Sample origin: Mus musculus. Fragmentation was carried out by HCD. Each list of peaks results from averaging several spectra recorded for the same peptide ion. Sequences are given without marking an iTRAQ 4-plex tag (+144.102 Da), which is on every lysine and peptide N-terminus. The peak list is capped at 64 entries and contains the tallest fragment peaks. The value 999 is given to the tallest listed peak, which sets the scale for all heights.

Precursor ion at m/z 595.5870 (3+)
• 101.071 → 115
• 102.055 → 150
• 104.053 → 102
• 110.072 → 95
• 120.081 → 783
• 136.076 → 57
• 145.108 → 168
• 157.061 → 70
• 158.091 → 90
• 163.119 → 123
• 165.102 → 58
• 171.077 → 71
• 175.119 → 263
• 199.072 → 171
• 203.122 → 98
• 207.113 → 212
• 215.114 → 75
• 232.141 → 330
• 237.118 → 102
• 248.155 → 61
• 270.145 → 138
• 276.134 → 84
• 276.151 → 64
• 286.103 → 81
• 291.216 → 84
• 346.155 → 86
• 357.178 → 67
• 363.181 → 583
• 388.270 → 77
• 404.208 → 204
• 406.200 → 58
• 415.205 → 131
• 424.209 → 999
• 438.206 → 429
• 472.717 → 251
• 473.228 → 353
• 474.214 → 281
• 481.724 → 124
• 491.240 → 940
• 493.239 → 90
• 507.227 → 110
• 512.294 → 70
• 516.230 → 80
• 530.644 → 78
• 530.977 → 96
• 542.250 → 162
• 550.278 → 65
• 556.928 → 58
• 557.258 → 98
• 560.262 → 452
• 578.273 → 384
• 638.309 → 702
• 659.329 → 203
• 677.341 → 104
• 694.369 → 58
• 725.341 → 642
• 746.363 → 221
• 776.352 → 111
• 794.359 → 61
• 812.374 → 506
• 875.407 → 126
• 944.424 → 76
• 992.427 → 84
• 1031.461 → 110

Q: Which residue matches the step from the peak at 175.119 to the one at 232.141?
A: With a residue mass of 57.021, glycine (G) matches the gap of 57.022.

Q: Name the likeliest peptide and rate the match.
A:
* MQSSVS(ph)ESSFQMGR	highly likely
* MQS(ph)SVSESSFQMGR	less likely
The fragments leave the site open.

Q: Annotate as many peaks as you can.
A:
* 175.119 = y1
* 232.141 = y2
* 363.181 = y3
* 638.309 = y5
* 725.341 = y6
* 812.374 = y7
* 276.151 = b1
* 404.208 = b2
* 491.240 = b3
* 578.273 = b4
* 677.341 = b5
* 158.091 = y1-NH3
* 215.114 = y2-NH3
* 346.155 = y3-NH3
* 794.359 = y7-H2O
* 473.228 = b3-H2O
* 474.214 = b3-NH3
* 560.262 = b4-H2O
* 659.329 = b5-H2O
* 746.363 = b6-H3PO4
* 875.407 = b7-H3PO4
* 248.155 = a1
* 550.278 = a4
* 276.134 = int. FQ
* 101.071 = imm(Q)
* 102.055 = imm(E)
* 104.053 = imm(M)
* 120.081 = imm(F)
* 145.108 = whole tag

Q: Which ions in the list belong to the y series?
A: y1, y2, y3, y5, y6 and y7.